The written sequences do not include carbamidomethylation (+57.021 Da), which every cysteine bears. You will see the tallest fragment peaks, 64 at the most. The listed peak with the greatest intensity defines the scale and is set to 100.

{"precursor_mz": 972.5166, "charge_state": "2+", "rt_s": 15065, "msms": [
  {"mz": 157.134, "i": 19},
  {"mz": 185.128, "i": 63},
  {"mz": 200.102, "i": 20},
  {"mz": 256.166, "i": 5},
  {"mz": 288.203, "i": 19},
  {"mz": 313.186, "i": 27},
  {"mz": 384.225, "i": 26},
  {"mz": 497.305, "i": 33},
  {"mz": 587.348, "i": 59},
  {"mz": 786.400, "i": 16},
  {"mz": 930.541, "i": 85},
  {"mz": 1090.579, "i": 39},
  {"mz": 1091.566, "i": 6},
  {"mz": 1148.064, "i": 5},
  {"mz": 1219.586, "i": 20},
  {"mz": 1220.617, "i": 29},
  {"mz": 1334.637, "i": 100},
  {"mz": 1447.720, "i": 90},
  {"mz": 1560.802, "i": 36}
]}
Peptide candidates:
1) ALAQLLDECPFVGLERL, 99%
Elemental formula: C87H142N22O26S; Error: +0.0 ppm; Bonds covered: 9 of 16; Protein match: 2-amino-4-hydroxy-6-hydroxymethyldihydropteridine pyrophosphokinase (folK, Q88DX0); Protein's organism: Pseudomonas putida
Interpreted peaks: 288.203 = y2 | 587.348 = y5 | 930.541 = y8 | 1090.579 = y9 | 1334.637 = y11 | 1447.720 = y12 | 1560.802 = y13 | 185.128 = b2 | 256.166 = b3 | 384.225 = b4 | 497.305 = b5 | 157.134 = a2 | 200.102 = internal-AQ | 313.186 = internal-LAQ

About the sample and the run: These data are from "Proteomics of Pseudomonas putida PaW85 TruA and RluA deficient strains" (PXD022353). The sample was sourced from Pseudomonas putida KT2440. Sample details: strain: PaW85 (KT2440 isogenic); material: whole cells; genotype: truA deletion; medium: M9 glucose + casamino acids; time: mid-log phase. Digestion protease: trypsin. Instrument = LTQ Orbitrap XL.